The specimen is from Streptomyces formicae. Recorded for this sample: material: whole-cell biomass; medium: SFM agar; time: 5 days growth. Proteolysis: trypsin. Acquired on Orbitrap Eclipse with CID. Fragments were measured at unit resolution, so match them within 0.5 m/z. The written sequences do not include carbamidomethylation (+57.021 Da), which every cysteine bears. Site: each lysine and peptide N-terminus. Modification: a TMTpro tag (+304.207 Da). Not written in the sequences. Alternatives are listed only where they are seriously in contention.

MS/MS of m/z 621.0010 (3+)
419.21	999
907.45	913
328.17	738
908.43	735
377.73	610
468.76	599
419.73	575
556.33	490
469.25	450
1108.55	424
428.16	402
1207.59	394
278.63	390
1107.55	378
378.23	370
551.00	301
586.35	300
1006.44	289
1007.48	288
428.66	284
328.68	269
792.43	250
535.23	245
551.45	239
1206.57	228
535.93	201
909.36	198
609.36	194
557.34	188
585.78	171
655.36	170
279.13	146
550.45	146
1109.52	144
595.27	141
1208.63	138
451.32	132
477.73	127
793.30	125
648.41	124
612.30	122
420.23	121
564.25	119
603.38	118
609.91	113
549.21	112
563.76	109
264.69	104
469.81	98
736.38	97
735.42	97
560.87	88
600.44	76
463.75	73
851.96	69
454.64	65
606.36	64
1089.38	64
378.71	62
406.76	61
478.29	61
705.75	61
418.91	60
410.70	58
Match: NHVVTVDGSVWSTR, probability 99%
Mods: only the fixed ones
Molecular formula: C75[13C]7H130N22[15N]2O25
Calculated monoisotopic mass: 1859.9815 Da
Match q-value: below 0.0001
Protein: Iron(III) dicitrate transport system, periplasmic iron-binding protein FecB (KY5_3421, A0A291Q9R6)
Location: 299-312
Observed mass: 1859.981 Da
Stretches of unproven order: W11-R14
Assignments: 549.21 [y4], 648.41 [y5], 735.42 [y6], 792.43 [y7], 907.45 [y8], 454.64 [y8^2+], 1006.44 [y9], 1107.55 [y10], 1206.57 [y11], 419.21 [b1], 556.33 [b2], 278.63 [b2^2+], 655.36 [b3], 328.17 [b3^2+], 377.73 [b4^2+], 428.16 [b5^2+], 477.73 [b6^2+], 535.23 [b7^2+], 564.25 [b8^2+], 736.38 [b4-H2O], 557.34 [b2 isotope], 793.30 [y7 isotope]